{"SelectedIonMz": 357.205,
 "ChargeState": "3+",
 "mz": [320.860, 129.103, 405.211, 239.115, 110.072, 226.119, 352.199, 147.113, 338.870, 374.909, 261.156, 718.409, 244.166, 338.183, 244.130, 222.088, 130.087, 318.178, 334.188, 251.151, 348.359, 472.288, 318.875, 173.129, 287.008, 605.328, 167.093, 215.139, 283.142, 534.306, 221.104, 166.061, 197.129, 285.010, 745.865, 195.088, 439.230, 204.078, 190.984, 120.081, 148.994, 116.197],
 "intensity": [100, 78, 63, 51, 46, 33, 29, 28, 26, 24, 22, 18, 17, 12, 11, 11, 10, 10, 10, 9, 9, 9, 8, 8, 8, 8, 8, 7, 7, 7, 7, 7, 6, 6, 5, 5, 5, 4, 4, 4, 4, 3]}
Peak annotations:
147.113 → y1
261.156 → y2
318.178 → y3
405.211 → y4
605.328 → y6
718.409 → y7
215.139 → b2
352.199 → b3
129.103 → y1-H2O
130.087 → y1-NH3
244.130 → y2-NH3
197.129 → b2-H2O
334.188 → b3-H2O
534.306 → b5-H2O
338.183 → int. HLS
439.230 → int. THLS
110.072 → imm H
First choice: LTHLSLSGNK
Assignment confidence: 0.99
Close rivals: none found
Formula: C46H80N14O15 | Theoretical neutral mass: 1068.5928 Da | Share of listed intensity explained: 49% | Cleavages seen: 7 of 9 | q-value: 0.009 | Protein's organism: Exaiptasia diaphana | Measured neutral mass: 1068.593 Da

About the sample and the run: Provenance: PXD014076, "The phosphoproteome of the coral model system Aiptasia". The sample was taken from Exaiptasia diaphana. Experimental condition: material: whole anemones; extract: TiO2 phosphopeptide enrichment after high pH fractionation. The enzyme used for digestion was trypsin. Charge deconvolution was applied to those fragments whose charge was readable.